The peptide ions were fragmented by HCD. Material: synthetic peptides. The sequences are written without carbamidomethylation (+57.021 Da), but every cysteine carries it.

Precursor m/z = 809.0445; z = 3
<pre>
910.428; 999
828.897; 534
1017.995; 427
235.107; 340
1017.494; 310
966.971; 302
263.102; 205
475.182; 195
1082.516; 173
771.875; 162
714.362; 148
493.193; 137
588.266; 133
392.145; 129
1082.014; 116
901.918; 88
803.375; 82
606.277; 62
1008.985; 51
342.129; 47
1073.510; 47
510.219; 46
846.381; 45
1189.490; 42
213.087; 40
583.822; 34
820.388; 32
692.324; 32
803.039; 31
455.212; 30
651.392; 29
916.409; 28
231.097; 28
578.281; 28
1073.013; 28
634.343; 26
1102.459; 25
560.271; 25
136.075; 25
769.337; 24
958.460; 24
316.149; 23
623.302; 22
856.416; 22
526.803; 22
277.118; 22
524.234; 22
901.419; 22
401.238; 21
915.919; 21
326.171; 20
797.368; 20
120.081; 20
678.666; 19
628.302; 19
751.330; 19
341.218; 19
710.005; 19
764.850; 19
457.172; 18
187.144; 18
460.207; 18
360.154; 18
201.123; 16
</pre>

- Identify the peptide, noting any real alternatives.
  DFETLYNDCTNASSRPGRPPK
Confidence: secure

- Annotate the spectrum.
  m/z 120.081: Imm-F
m/z 136.075: Imm-Y
m/z 213.087: ET-H2O internal
m/z 231.097: ET internal
m/z 235.107: a2
m/z 263.102: b2
m/z 277.118: FE internal
m/z 341.218: y3
m/z 392.145: b3
m/z 475.182: b4-H2O
m/z 493.193: b4
m/z 526.803: y10^2+
m/z 578.281: a5
m/z 583.822: y11^2+
m/z 588.266: b5-H2O
m/z 606.277: b5
m/z 634.343: y12^2+
m/z 651.392: y6
m/z 678.666: y18^3+
m/z 714.362: y13^2+
m/z 751.330: b6-H2O
m/z 769.337: b6
m/z 771.875: y14^2+
m/z 803.039: parent-H2O^3+
m/z 803.375: parent-NH3^3+
m/z 820.388: y15-NH3^2+
m/z 828.897: y15^2+
m/z 901.419: y16-H2O^2+
m/z 901.918: y16-NH3^2+
m/z 910.428: y16^2+
m/z 958.460: y17-NH3^2+
m/z 966.971: y17^2+
m/z 1008.985: y18-NH3^2+
m/z 1017.494: y18^2+
m/z 1017.995: y18^2+ M+1
m/z 1073.013: y19-H2O^2+
m/z 1073.510: y19-NH3^2+
m/z 1082.014: y19^2+
m/z 1082.516: y19^2+ M+1